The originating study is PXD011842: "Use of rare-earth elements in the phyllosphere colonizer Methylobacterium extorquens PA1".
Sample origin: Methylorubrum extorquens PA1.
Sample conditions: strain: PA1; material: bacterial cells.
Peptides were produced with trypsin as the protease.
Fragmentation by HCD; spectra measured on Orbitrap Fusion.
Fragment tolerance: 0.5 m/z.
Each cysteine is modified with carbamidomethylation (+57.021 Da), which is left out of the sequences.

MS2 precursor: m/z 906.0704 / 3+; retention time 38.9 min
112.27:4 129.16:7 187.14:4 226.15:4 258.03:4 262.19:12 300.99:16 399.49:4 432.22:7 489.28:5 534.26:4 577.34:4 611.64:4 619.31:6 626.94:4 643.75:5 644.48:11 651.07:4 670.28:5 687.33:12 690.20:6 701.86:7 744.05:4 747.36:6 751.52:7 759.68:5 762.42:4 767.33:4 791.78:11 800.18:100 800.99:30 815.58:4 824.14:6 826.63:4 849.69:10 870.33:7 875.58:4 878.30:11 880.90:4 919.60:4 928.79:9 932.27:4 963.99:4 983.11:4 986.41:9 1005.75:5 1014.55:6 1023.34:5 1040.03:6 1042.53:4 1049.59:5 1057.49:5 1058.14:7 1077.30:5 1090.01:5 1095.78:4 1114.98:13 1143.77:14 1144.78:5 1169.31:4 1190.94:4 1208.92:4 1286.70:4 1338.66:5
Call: [Carbamyl]-AGEMGGGSGNTGVPGASPAAEGNKNQDSR
Confidence: fairly high, 85%
Not ruled out: none of these, very low, 15%
Mods: carbamylation on the N-terminus | Formula: C105H170N38O45S | Theoretical neutral mass: 2715.1903 Da | Mass error: -0.3 ppm | Explained intensity: 42% | Bond coverage: 11 of 28 | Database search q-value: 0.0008 | Neutral mass: 2715.189 Da
Matched peaks:
112.27 4 none
129.16 7 none
187.14 4 none
226.15 4 none
258.03 4 none
262.19 12 y2
300.99 16 none
399.49 4 none
432.22 7 b4
489.28 5 b5
534.26 4 none
577.34 4 none
611.64 4 none
619.31 6 y5
626.94 4 none
643.75 5 none
644.48 11 none
651.07 4 none
670.28 5 none
687.33 12 y13++
690.20 6 b8
701.86 7 none
744.05 4 none
747.36 6 none
751.52 7 y15++
759.68 5 none
762.42 4 none
767.33 4 none
791.78 11 none
800.18 100 y16++ or b19++
800.99 30 none
815.58 4 none
824.14 6 none
826.63 4 none
849.69 10 y17++
870.33 7 none
875.58 4 none
878.30 11 y18++
880.90 4 none
919.60 4 none
928.79 9 y19++ or b22++
932.27 4 none
963.99 4 none
983.11 4 none
986.41 9 none
1005.75 5 none
1014.55 6 none
1023.34 5 none
1040.03 6 none
1042.53 4 none
1049.59 5 b24++
1057.49 5 y22++
1058.14 7 none
1077.30 5 none
1090.01 5 none
1095.78 4 none
1114.98 13 y24++
1143.77 14 none
1144.78 5 none
1169.31 4 none
1190.94 4 none
1208.92 4 none
1286.70 4 y12
1338.66 5 none